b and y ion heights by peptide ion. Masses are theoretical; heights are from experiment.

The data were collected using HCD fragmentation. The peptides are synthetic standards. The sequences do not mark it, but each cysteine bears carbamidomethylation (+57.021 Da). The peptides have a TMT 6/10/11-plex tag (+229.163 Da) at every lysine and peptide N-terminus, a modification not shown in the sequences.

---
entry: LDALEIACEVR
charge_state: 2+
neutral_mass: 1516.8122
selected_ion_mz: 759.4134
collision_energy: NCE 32
masses: [175.119,274.187,343.254,403.230,458.281,529.318,563.261,634.298,642.402,747.382,771.445,876.424,884.529,955.566,989.508,1060.546,1115.597,1175.573,1244.639,1343.708]
heights: [52,97,39,5,100,25,6,13,24,27,59,15,26,24,12,49,8,31,25,9]
ann: ["y1","y2","b1","y3","b2","b3","y4","y5","b4","y6","b5","y7","b6","b7","y8","y9","b8","y10","b9","b10"]

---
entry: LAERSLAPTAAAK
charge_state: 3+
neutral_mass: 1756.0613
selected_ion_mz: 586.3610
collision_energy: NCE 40
masses: [343.254,350.221,376.276,393.737,394.247,414.291,447.313,450.279,485.798,486.308,518.350,534.324,543.334,584.848,589.387,607.875,620.367,655.885,690.435,707.914,786.467,787.488,858.525,899.551,970.588,971.609,1168.689,1239.726]
heights: [40,46,84,34,19,24,100,24,25,14,84,14,36,31,76,11,38,35,47,13,9,74,17,6,13,10,3,4]
ann: ["b1","b4++","y1","b5++","y6++","b2","y2","b6++","b7++","y8++","y3","b8++","b3","b9++","y4","y10++","b10++","b11++","y5","y12++","b5","y6","y7","b6","b7","y8","b9","b10"]

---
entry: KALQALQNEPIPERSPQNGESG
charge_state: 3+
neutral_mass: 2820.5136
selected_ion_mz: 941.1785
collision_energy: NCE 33
masses: [163.071,294.218,329.736,386.278,450.308,463.178,485.826,542.368,579.263,587.428,606.397,658.465,663.419,684.331,688.290,727.940,771.549,775.322,776.467,833.009,899.608,931.423,946.056,970.645,1024.107,1060.465,1067.623,1083.729,1157.518,1180.179,1211.788,1237.200,1265.711,1270.602,1325.831,1367.655,1454.873,1496.698,1610.740,1738.799]
heights: [8,2,5,12,54,2,86,70,10,9,82,6,57,2,7,100,8,2,17,14,13,6,1,14,2,2,5,13,44,4,6,3,1,3,3,34,5,3,4,1]
ann: ["y2","b1++","b2++","b3++","b4++","y5","b5++","b6++","y11++","b1","b7++","b2","b8++","y13++","y7","b9++","b3","y8","b10++","b11++","b4","y9","b13++","b5","b14++","y10","b15++","b6","y11","b17++","b7","b18++","b19++","y12","b8","y13","b9","y14","y15","y16"]

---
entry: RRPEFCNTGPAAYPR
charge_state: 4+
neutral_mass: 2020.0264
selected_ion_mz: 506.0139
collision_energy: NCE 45
masses: [175.119,256.827,271.690,272.172,305.850,320.216,337.685,359.194,384.738,386.271,397.208,435.235,458.272,506.272,538.287,542.372,577.309,595.309,616.312,645.832,674.362,722.870,731.383,768.468]
heights: [53,25,5,51,4,3,7,12,31,7,11,27,17,80,13,3,100,48,5,8,66,2,17,1]
ann: ["y1","b4+++","b2++","y2","b5+++","b3++","y6++","b6+++","b4++","b1","b7+++","y3","b5++","y4","b6++","b2","y5","b7++","b14+++","b8++","y6","b10++","y7","b4"]

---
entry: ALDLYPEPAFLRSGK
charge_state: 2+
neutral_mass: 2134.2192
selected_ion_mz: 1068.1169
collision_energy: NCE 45
masses: [301.207,376.276,414.291,433.297,520.329,529.318,552.840,642.402,676.430,747.419,805.466,1104.673,1330.768,1493.831]
heights: [33,9,11,5,11,100,1,14,2,8,5,15,6,1]
ann: ["b1","y1","b2","y2","y3","b3","y8++","b4","y4","y11++","b5","y8","y10","y11"]

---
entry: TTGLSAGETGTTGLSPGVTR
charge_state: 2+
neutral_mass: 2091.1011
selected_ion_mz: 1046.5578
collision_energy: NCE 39
masses: [175.119,331.218,375.235,432.257,489.287,529.309,602.371,616.341,689.403,729.425,760.440,786.447,817.462,887.495,946.504,1045.564,1047.552,1146.611,1332.675,1363.690,1403.713,1490.745,1563.806,1603.829]
heights: [60,81,14,50,100,68,80,26,72,12,43,39,17,17,45,25,21,41,42,10,27,44,14,15]
ann: ["y1","b1","y3","y4","b3","y5","b4","y6","b5","y7","b6","y8","b7","y9","b8","y11","b9","y12","y14","b13","y15","y16","b15","y17"]

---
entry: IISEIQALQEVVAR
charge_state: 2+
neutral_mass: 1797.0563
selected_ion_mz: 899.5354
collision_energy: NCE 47
masses: [175.119,246.156,343.254,345.224,444.293,456.338,543.370,573.336,672.413,701.394,785.497,814.478,885.515,913.556,984.593,1013.574,1097.677,1126.658,1255.700,1342.733,1455.817]
heights: [76,16,100,11,21,27,17,5,52,3,20,4,6,15,11,3,2,5,1,3,1]
ann: ["y1","y2","b1","y3","y4","b2","b3","y5","b4","y6","b5","y7","y8","b6","b7","y9","b8","y10","y11","y12","y13"]

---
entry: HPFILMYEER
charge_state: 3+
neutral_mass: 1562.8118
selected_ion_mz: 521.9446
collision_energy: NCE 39
masses: [175.119,184.118,232.645,304.162,306.179,362.721,367.229,433.204,464.282,596.267,611.350,724.434,727.308,837.518,840.392,953.476,1100.544]
heights: [18,3,5,27,28,13,100,9,6,33,39,16,42,4,41,14,3]
ann: ["y1","b1++","b2++","y2","b3++","b4++","b1","y3","b2","y4","b3","b4","y5","b5","y6","y7","y8"]

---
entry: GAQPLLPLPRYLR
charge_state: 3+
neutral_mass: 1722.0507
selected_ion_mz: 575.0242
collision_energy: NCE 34
masses: [175.119,287.192,288.203,352.714,358.229,451.266,457.782,486.287,514.324,583.340,619.393,636.903,683.422,696.424,704.420,718.435,718.940,774.977,809.508,817.504,914.557,1019.645,1027.641]
heights: [41,3,2,8,7,3,32,100,6,2,17,5,4,40,9,7,7,22,18,1,18,1,2]
ann: ["y1","b1","y2","y5++","b2","y3","y7++","b3","y8++","b4","y10++","b10++","y11++","b5","y5","b11++","y12++","b12++","b6","y6","y7","b8","y8"]

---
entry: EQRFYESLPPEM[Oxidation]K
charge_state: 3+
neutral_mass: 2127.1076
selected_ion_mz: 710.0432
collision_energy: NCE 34
masses: [322.190,326.681,359.213,375.207,376.276,395.724,423.733,477.256,480.275,487.271,523.311,541.777,585.293,641.835,643.372,652.354,690.361,738.888,749.406,790.441,803.409,846.459,885.458,953.504,1082.547,1169.579,1282.663]
heights: [9,1,10,21,27,4,100,7,6,2,10,29,76,82,2,5,44,2,22,4,9,22,1,13,5,13,23]
ann: ["b3++","y3++","b1","y4++","y1","b4++","y5++","b5++","y6++","b2","y2","b6++","b7++","b8++","b3","y3","b9++","b10++","y4","b4","b11++","y5","y12++","b5","b6","b7","b8"]